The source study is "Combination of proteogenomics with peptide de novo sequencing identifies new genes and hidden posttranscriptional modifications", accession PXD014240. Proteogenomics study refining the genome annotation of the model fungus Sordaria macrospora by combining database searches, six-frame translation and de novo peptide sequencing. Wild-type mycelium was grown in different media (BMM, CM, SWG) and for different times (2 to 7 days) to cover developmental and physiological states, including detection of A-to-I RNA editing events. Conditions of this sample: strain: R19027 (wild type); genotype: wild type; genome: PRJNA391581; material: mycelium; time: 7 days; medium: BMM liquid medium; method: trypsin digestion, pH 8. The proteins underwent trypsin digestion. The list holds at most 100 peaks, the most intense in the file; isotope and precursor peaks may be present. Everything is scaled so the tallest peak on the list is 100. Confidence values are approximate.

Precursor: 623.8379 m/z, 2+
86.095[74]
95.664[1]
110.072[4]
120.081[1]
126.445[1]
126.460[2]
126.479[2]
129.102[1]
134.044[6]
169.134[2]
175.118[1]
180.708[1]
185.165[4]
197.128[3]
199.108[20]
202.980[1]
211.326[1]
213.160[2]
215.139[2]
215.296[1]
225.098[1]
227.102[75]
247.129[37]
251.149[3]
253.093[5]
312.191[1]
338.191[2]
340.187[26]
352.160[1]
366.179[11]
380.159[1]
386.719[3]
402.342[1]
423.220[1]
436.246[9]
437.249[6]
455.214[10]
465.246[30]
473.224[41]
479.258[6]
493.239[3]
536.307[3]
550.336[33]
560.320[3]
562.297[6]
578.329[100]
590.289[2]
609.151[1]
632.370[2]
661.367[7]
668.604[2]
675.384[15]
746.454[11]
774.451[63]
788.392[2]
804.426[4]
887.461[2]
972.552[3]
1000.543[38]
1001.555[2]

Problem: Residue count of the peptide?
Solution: Length: 11 residues.

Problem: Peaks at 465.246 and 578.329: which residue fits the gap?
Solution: The separation is 113.083, consistent with leucine or isoleucine (L/I) at residue mass 113.084.

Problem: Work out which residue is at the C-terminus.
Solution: Aspartate, i.e. D.

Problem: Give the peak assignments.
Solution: 578.33 (b5+), 227.10 (internal-PE), 86.10 (imm. L/I), 774.45 (b7+), 473.22 (y4+), 1000.54 (b9+), 247.13 (y2+), 550.34 (a5+), 465.25 (b4+), 340.19 (internal-PEL), 199.11 (internal-PE-CO), 675.38 (b6+), 366.18 (internal-DHL), 746.45 (a7+), 455.21 (y4-H2O+), 134.04 (y1+), 437.25 (a4+), 253.09 (internal-DH), 110.07 (imm. H), 185.17 (a2+), 251.15 (internal-HL), 972.55 (a9+), 197.13 (internal-PV), 560.32 (b5-H2O+), 536.31 (internal-PVPEL), 338.19 (b6++), 1001.56 (b9+ M+1), 169.13 (internal-PV-CO), 213.16 (b2+), 352.16 (internal-VDH), 423.22 (internal-PVPE), 225.10 (internal-DH-CO)

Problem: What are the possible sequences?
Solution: LVDHLPVPELD
ID confidence: 0.99

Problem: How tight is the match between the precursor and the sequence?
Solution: The theoretical value, m/z 623.8375, yields a relative error of +0.6 ppm.